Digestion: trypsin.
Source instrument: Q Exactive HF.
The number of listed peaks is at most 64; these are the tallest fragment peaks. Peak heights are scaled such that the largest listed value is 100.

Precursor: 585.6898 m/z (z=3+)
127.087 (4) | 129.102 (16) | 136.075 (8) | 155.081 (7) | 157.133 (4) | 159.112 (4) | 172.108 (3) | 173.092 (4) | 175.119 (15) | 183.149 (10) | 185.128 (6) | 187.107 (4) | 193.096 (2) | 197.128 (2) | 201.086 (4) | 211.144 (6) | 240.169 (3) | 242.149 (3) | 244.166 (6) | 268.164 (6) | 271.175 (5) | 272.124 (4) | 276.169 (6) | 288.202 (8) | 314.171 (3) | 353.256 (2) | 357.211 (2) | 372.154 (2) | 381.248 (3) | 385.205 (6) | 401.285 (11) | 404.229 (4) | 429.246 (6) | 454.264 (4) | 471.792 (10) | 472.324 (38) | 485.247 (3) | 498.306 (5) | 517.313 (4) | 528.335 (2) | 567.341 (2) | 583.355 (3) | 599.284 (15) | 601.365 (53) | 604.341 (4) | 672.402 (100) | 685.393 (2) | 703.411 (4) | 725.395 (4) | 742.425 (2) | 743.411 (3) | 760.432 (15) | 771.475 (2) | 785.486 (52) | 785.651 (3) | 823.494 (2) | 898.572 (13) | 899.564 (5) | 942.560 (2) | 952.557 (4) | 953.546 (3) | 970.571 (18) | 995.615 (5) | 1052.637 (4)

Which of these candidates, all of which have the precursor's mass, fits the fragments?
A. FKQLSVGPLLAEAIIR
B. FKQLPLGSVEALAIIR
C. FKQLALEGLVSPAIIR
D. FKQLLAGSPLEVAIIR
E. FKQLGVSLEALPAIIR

A, i.e. FKQLSVGPLLAEAIIR.

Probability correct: 0.98
Matched peaks:
y6+: 672.402
y5+: 601.365
y7+: 785.486
y4+: 472.324
b9+: 970.571
y1+: 175.119
b7+: 760.432
y8+: 898.572
y3+: 401.285
internal PL-CO: 183.149
y2+: 288.202
internal GP: 155.081
internal PL: 211.144
internal GPL: 268.164
internal LA: 185.128
internal LAEA: 385.205
b8++: 429.246
b2+: 276.169
y9+: 995.615
y2-NH3+: 271.175
y9++: 498.306
internal AE: 201.086
b6+: 703.411
b4+: 517.313
b9-H2O+: 952.557
y10+: 1052.637
b5+: 604.341
internal AE-CO: 173.092
internal GP-CO: 127.087
internal AEA: 272.124
internal LA-CO: 157.133
b3+: 404.229
internal SV: 187.107
internal SV-CO: 159.112
y5-H2O+: 583.355
internal GPLL: 381.248
b9-NH3+: 953.546
b7-NH3+: 743.411
internal LAE: 314.171
internal QL: 242.149
b6-H2O+: 685.393
internal LSVG: 357.211
b7-H2O+: 742.425